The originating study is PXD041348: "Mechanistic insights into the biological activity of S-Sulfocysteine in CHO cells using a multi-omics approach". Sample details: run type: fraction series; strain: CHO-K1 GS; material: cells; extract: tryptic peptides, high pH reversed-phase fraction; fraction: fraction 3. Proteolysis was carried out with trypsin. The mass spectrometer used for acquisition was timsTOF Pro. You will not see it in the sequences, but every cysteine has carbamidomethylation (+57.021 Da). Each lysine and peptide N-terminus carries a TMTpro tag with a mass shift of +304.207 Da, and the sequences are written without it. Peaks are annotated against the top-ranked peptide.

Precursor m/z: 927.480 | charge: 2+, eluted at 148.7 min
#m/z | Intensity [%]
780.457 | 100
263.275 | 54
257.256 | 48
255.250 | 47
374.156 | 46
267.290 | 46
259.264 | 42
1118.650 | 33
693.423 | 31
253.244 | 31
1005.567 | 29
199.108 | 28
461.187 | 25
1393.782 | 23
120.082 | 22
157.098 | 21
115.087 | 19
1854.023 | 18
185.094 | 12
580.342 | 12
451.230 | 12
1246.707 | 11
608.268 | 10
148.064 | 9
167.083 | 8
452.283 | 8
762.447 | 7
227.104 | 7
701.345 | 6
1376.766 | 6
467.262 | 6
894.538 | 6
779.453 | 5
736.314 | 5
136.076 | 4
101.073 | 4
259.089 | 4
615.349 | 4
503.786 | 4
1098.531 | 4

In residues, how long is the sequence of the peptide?
13 amino acid residues.

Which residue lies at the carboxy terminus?
E (glutamate).

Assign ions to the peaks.
374.156 (y3 +PEE), 461.187 (y4 +S), 736.314 (y6 +QF), 452.283 (b1 +F), 580.342 (b2 +Q), 693.423 (b3 +I), 780.457 (b4 +S), 1005.567 (b6 +PQ), 1118.650 (b7 +L), 1246.707 (b8 +Q), 1393.782 (b9 +F), 259.089 (y2-H2O), 762.447 (b4-H2O), 1376.766 (b9-NH3), 157.098 (int SP-CO), 167.083 (int SP-H2O), 185.094 (int SP), 199.108 (int PE-CO), 227.104 (int PE), 467.262 (int PQLQ), 120.082 (imm. F)

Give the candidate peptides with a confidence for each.
FQISPQLQFSPEE (prob. 0.99)

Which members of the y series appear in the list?
y3, y4 and y6.

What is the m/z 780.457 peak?
m/z 780.457 is b4: the first 4 residues (FQIS), charge 1+.

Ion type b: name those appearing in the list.
b1, b2, b3, b4, b6, b7, b8 and b9.